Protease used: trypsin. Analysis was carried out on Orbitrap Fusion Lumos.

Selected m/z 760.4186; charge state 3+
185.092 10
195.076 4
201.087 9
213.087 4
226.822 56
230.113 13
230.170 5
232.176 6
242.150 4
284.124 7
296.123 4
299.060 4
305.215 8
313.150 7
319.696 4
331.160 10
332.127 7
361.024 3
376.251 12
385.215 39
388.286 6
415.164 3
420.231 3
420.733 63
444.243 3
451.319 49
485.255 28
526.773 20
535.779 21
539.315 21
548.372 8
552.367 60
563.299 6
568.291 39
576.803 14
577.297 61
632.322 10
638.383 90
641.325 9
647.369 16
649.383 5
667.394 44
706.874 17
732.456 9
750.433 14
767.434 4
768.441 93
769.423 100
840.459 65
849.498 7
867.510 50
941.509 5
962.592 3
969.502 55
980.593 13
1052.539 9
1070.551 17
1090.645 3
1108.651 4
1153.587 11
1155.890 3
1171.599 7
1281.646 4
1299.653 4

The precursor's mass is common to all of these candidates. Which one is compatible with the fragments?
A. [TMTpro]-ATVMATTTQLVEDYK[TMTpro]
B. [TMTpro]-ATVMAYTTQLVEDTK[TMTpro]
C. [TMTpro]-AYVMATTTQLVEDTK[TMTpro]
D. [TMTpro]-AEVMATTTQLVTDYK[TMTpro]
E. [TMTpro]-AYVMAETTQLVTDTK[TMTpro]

(E)
Number of matched b and y ions: 2 for A, 5 for B, 9 for C, 2 for D and 16 for E.

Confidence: almost certain, 99%
Fragment assignments: int AE 201.087, int TQ 230.113, int QL 242.150, cleaved tag 305.215, int TTQ-H2O 313.150, int TTQ 331.160, int MAE 332.127, b1 376.251, int TTQL 444.243, y1 451.319, b2 539.315, y2 552.367, b3 638.383, y9-NH3²⁺ 647.369, y3-H2O 649.383, y3 667.394, y4-H2O 750.433, y4 768.441, b4 769.423, b5 840.459, y5-H2O 849.498, y5 867.510, a6 941.509, b6 969.502, y6 980.593, b7-H2O 1052.539, b7 1070.551, y7-H2O 1090.645, y7 1108.651, b8-H2O 1153.587, b8 1171.599, b9-H2O 1281.646, b9 1299.653